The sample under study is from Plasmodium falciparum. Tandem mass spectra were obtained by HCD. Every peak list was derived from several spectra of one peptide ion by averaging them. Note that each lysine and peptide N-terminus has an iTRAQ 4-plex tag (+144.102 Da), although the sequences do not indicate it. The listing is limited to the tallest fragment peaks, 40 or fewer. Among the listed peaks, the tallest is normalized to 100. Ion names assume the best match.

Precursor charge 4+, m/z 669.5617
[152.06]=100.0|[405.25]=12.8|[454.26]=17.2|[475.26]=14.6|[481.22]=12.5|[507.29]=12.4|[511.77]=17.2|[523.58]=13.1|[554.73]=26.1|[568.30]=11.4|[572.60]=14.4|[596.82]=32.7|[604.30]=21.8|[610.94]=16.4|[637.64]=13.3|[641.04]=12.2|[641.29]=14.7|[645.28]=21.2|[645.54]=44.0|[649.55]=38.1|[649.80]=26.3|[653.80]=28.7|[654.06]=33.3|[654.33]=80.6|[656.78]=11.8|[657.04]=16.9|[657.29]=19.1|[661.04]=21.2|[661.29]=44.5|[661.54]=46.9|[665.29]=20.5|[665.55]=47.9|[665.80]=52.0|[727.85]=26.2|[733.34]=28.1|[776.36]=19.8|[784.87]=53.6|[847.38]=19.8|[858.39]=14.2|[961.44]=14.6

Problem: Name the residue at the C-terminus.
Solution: Residue: lysine (K).

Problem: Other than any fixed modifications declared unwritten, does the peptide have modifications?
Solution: Yes (oxidation on M9 and oxidation on M11).

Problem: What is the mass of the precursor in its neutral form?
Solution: It comes to 2674.218 Da, via (m/z − 1.00728) × 4.

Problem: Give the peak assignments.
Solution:
y2	405.25
y5++	454.26
b4	475.26
y6++	511.77
y7++	568.30
y8++	596.82
b5	604.30
precursor-NH3++++	665.29
precursor-NH3++++ iso1	665.55
precursor-NH3++++ iso2	665.80
b6	733.34
b7	847.38
b8	961.44

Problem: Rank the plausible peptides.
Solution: TTGAEENNM[+15.9949]NM[+15.9949]NGIDDKDNK
How sure: very high, 99%
Lower-ranked matches: -

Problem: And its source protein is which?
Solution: Falcipain-3 (FP3, Q8IIL0), residues 111 to 130.

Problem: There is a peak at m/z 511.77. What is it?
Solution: Assignment for m/z 511.77: y6++, i.e. the last 6 residues (DDKDNK), charge 2+.

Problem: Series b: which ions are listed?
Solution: b4, b5, b6, b7 and b8.

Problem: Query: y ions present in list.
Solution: y2, y5, y6, y7 and y8.